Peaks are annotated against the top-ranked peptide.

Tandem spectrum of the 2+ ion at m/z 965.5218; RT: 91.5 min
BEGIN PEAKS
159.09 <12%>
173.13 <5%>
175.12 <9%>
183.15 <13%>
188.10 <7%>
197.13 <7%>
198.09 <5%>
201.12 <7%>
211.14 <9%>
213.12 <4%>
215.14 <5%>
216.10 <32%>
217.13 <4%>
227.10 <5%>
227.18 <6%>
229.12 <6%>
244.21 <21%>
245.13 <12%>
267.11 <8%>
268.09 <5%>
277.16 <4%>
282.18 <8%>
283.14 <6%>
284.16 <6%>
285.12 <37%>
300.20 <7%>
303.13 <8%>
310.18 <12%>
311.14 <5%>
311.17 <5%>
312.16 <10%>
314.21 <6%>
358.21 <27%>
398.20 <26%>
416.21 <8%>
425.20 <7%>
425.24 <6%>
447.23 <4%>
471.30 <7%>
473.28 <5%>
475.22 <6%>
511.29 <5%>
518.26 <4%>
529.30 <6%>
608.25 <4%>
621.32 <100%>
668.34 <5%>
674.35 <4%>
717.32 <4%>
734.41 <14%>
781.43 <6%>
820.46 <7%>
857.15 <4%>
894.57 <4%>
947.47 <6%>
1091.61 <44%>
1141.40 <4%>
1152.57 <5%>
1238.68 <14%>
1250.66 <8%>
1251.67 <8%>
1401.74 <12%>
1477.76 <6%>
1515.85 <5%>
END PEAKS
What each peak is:
y2: 310.18
y3: 425.20
y5: 621.32
y6: 734.41
y9: 1091.61
y10: 1238.68
y11: 1401.74
b2: 216.10
b3: 303.13
b4: 416.21
b5: 529.30
b2-H2O: 198.09
b3-H2O: 285.12
b4-H2O: 398.20
b5-H2O: 511.29
b6-H2O: 674.35
a2: 188.10
internal SL-CO: 173.13
internal IP-CO: 183.15
internal PV: 197.13
internal SL: 201.12
internal IP: 211.14
internal FP-CO: 217.13
internal LL: 227.18
internal FP: 245.13
internal LY: 277.16
internal YF-CO: 283.14
internal YF: 311.14
internal PVD: 312.16
internal SLL: 314.21
internal PFI: 358.21
internal IPVD: 425.24
internal PFII: 471.30
internal PVDY: 475.22
Plausible peptides:
1) NTSLLYFPFIIPVDYK (99%)
Mods: none
Elemental formula: C96H140N18O24
Theoretical neutral mass: 1929.0288 Da
Backbone bonds with an ion: 10 of 15
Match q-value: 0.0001
Organism: Entamoeba histolytica
Neutral mass: 1929.029 Da

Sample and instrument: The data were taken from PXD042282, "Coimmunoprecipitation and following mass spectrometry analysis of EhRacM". The sample was sourced from Entamoeba histolytica HM-1:IMSS. Digest: trypsin. Note that the instrument was Orbitrap Fusion Lumos.